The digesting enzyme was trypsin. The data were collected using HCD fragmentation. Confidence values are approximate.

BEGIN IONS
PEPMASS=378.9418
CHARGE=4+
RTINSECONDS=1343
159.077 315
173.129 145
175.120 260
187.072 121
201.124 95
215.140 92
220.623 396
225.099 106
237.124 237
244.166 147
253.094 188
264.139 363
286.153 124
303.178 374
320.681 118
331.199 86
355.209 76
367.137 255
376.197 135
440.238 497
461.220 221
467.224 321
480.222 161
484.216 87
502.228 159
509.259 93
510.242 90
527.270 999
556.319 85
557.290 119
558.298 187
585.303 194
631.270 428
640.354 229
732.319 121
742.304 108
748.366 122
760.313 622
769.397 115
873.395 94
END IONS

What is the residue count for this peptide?
12 amino acid residues.

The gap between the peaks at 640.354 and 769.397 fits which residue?
Taking the difference yields 129.043, in agreement with glutamate (E), residue mass 129.043.

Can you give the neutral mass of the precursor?
With 1.00728 as the proton mass, (m/z − 1.00728) × 4 = 1511.738 Da.

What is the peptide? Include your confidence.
{"LDRETEELSHQR": "99%"}

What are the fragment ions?
527.270: y4 | 440.238: y3 | 220.623: y3²⁺ | 303.178: y2 | 264.139: y4²⁺ | 467.224: y11³⁺ | 175.120: y1 | 640.354: y5 | 502.228: internal-DRET | 376.197: y6-H2O²⁺ | 286.153: y2-NH3 | 320.681: y5²⁺ | 769.397: y6 | 225.099: internal-SH | 201.124: a2 | 873.395: b7 | 509.259: y4-H2O | 510.242: y4-NH3

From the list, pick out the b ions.
b7.

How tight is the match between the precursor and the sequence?
The error is +3.5 ppm, given a calculated m/z of 378.9405.